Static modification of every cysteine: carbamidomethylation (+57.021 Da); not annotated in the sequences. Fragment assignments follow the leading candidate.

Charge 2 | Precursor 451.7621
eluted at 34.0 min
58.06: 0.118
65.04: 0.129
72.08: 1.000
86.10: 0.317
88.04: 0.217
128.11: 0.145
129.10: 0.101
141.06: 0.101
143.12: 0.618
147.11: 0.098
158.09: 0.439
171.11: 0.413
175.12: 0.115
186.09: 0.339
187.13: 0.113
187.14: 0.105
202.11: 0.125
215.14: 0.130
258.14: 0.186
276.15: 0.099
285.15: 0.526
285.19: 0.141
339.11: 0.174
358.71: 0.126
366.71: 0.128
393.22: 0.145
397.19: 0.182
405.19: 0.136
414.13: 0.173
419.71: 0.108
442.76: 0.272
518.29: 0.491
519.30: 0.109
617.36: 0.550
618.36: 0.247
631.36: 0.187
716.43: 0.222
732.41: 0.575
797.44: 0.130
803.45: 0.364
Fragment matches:
147.11 y1
276.15 y2
405.19 y3
518.29 y4
631.36 y5
732.41 y6
366.71 y6²⁺
803.45 y7
171.11 b2
258.14 y2-H2O
393.22 y7-H2O²⁺
143.12 a2
442.76 precursor-H2O²⁺
187.14 TL-CO internal
215.14 TL internal
72.08 imm(V)
86.10 imm(L/I)
Peptide candidates: {"VATLIEEK": "99%"}
Modifications: none | Calculated monoisotopic mass: 901.5120 Da | Mass error: -2.7 ppm | Share of listed intensity explained: 53% | Bonds covered: 7 of 7 | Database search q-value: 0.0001 | Precursor neutral mass: 901.510 Da | Order not shown by the fragments: none

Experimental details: The biological material was derived from Haloferax mediterranei ATCC 33500. Recorded for this sample: strain: R-4 (ATCC 33500); material: membrane fraction (detergent micelles); genotype: wild type; treatment: anaerobic with 50 mM nitrate (denitrifying); time: 6 days anaerobic incubation; medium: 20% salt water with 0.5% yeast extract; extract: Triton X-100 solubilised membrane proteins; method: reversed-phase peptide LC, positive ESI QTOF, Auto MS/MS. Proteins were subjected to digestion with trypsin. MS/MS fragmentation: CID.